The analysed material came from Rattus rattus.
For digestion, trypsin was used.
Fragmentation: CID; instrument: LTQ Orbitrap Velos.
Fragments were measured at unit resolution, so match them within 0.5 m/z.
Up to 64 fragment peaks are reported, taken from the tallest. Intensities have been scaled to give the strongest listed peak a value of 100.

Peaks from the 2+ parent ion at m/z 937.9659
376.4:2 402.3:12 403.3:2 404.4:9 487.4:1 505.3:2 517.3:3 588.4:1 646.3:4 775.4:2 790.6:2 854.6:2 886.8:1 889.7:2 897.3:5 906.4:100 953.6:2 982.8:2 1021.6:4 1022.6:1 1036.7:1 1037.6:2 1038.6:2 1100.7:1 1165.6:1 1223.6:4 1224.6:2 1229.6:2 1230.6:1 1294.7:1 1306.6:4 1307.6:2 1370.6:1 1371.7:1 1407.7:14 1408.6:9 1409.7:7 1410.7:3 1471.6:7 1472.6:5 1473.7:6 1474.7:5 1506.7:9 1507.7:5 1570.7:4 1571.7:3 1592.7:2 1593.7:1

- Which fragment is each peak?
  y4 (402.3) | y5 +D (517.3) | y6 +E (646.3) | y7 +E (775.4) | y9 +VF (1021.6) | y10 +W(ox) (1223.6) | y12 +TM(ox) (1471.6) | b1 +(itraq8)-V (404.4) | b2 +T (505.3) | b5 +M(ox)W(ox)V (953.6) | b6 +F (1100.7) | b7 +E (1229.6) | b9 +ED (1473.7) | a1 (376.4) | y4 isotope (403.3) | y9 isotope (1022.6) | y10 isotope (1224.6) | b7 isotope (1230.6) | y12 isotope (1472.6) | b9 isotope (1474.7)

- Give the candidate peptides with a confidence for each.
  (itraq8)-VTM(ox)W(ox)VFEEDIGGR
ID confidence: highly likely, 90%
Competing matches: nothing close

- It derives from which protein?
  Glycerol-3-phosphate dehydrogenase [NAD(+)], cytoplasmic (Gpd1, O35077, Rattus norvegicus), residues 36 to 48.